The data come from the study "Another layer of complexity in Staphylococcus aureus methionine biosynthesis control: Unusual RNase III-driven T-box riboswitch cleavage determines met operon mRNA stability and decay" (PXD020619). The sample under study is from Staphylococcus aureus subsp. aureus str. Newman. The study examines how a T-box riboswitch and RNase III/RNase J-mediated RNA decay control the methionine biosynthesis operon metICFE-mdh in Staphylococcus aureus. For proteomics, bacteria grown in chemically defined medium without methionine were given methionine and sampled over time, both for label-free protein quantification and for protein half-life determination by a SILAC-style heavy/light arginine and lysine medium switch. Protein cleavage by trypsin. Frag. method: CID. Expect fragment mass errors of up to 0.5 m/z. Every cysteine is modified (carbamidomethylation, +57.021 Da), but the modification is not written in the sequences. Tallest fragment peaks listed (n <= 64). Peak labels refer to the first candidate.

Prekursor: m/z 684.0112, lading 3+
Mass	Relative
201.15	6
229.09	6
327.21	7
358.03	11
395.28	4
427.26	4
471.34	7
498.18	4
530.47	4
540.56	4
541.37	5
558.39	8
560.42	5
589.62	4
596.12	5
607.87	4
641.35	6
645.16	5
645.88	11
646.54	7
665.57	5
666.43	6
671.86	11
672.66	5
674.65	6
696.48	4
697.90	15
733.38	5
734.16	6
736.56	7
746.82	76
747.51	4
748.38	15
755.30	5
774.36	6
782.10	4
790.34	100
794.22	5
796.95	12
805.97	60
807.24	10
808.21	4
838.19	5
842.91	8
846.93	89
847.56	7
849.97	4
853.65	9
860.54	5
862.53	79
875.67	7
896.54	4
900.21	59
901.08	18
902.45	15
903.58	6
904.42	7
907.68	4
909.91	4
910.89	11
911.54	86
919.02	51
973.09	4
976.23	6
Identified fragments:
y13^2 790.34
y14^2 846.93
y15^2 911.54
y12^2 746.82
y15-18^2 902.45
y16^3 645.88
b3 358.03
b5 558.39
b4 471.34
b2 229.09
a2 201.15
y4 541.37
Plausible peptides:
* DLELSPINDK[Label:13C(6)15N(2)]NDFLDQR[Label:13C(6)15N(4)] (confidence 80%)
Precursor neutral mass: 2049.012 Da